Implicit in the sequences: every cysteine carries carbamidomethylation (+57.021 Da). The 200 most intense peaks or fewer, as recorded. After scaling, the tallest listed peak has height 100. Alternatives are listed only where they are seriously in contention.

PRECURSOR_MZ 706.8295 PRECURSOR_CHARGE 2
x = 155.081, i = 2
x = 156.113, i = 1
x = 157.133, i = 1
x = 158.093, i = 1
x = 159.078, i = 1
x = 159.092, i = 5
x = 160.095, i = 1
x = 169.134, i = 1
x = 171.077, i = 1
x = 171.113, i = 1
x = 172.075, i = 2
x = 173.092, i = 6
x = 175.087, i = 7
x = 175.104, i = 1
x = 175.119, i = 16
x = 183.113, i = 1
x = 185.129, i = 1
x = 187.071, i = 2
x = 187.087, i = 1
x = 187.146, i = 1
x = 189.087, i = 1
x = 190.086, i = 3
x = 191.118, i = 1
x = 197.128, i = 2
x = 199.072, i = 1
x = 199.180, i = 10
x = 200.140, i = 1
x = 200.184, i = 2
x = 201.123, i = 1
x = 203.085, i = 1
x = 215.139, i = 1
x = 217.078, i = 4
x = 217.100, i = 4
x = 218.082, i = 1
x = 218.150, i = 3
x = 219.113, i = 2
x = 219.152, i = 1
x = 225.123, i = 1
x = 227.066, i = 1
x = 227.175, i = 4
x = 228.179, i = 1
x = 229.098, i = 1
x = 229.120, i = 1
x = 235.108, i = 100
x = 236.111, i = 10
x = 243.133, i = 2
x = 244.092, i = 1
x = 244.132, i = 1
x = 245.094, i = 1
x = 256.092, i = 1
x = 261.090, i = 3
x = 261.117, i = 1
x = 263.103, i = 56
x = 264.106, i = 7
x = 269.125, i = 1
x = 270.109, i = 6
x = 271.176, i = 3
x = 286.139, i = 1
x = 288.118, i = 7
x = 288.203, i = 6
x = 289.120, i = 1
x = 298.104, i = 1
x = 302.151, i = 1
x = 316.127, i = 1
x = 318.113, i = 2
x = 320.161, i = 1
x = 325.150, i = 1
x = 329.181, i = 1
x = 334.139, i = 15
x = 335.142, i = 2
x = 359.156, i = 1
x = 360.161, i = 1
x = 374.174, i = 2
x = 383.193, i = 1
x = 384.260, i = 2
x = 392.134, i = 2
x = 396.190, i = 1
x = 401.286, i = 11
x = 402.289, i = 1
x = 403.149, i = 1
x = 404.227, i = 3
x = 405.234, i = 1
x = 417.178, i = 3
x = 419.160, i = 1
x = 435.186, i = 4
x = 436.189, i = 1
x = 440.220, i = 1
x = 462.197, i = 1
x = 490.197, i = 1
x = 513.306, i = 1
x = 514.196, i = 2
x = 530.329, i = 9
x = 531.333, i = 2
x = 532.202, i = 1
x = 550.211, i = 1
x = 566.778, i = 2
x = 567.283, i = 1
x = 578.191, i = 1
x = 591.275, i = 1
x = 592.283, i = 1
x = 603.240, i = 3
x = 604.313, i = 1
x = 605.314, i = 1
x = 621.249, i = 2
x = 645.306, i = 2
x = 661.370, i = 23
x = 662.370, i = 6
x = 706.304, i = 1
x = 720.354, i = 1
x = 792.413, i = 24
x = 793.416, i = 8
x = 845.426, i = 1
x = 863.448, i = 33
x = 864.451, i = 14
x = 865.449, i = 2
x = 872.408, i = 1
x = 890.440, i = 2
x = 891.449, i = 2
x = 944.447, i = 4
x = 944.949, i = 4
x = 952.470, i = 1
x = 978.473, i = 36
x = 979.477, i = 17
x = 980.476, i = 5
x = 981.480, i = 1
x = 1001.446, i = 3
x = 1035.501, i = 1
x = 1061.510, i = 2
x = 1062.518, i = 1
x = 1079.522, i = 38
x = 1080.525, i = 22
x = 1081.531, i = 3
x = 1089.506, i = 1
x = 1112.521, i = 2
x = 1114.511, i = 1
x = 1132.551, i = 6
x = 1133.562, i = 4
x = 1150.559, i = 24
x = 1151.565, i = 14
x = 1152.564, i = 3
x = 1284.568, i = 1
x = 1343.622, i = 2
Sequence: DFATDAMMELIR
P(correct): 99%
Competing matches: none found
Theoretical neutral mass: 1411.6476 Da; Mass error: -2.2 ppm; Explained intensity: 87%; Bond coverage: 10 of 11; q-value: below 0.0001; Protein: Arginine--tRNA ligase (argS, Q5LQI6); Protein positions: 235-246; Taxon: Ruegeria pomeroyi; Order taken from the database: D1-F2
Identified fragments: 155.081 int AT-H2O | 158.093 y1-NH3 | 159.078 int DA-CO | 173.092 int AT | 175.119 y1 | 187.071 int DA | 191.118 int FA-CO | 199.180 int LI-CO | 200.184 int LI-CO 13C | 203.085 int AM | 215.139 int EL-CO | 219.113 int FA | 225.123 int EL-H2O | 227.175 int LI | 228.179 int LI 13C | 235.108 a2 | 236.111 a2 13C | 243.133 int EL | 245.094 b2-H2O | 261.090 int ME | 263.103 b2 | 264.106 b2 13C | 270.109 int ATD-H2O | 271.176 y2-NH3 | 288.118 int ATD | 288.203 y2 | 289.120 int ATD 13C | 302.151 int FAT-H2O | 316.127 b3-H2O | 318.113 int DAM | 320.161 int FAT | 334.139 b3 | 335.142 b3 13C | 359.156 int ATDA | 374.174 int MEL | 384.260 y3-NH3 | 392.134 int MME | 401.286 y3 | 402.289 y3 13C | 417.178 b4-H2O | 419.160 int TDAM | 435.186 b4 | 436.189 b4 13C | 513.306 y4-NH3 | 530.329 y4 | 531.333 y4 13C | 532.202 b5-H2O | 550.211 b5 | 566.778 y10-H2O++ | 567.283 y10-H2O++ 13C | 603.240 b6-H2O | 621.249 b6 | 661.370 y5 | 662.370 y5 13C | 792.413 y6 | 793.416 y6 13C | 863.448 y7 | 864.451 y7 13C | 865.449 y7 13C2 | 978.473 y8 | 979.477 y8 13C | 980.476 y8 13C2 | 981.480 y8 13C3 | 1061.510 y9-H2O | 1062.518 y9-H2O 13C | 1079.522 y9 | 1080.525 y9 13C | 1081.531 y9 13C2 | 1132.551 y10-H2O | 1133.562 y10-H2O 13C | 1150.559 y10 | 1151.565 y10 13C | 1152.564 y10 13C2

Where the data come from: Species in the dataset: Alteromonas macleodii and Ruegeria pomeroyi DSS-3. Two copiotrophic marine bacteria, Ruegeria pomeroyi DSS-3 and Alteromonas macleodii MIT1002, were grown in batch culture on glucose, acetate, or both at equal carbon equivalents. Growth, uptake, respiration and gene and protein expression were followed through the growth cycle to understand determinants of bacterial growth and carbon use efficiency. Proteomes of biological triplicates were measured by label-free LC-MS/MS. Sample details: strain: DSS-3; material: cells; medium: acetate. The protease here was trypsin. Run on Orbitrap Fusion.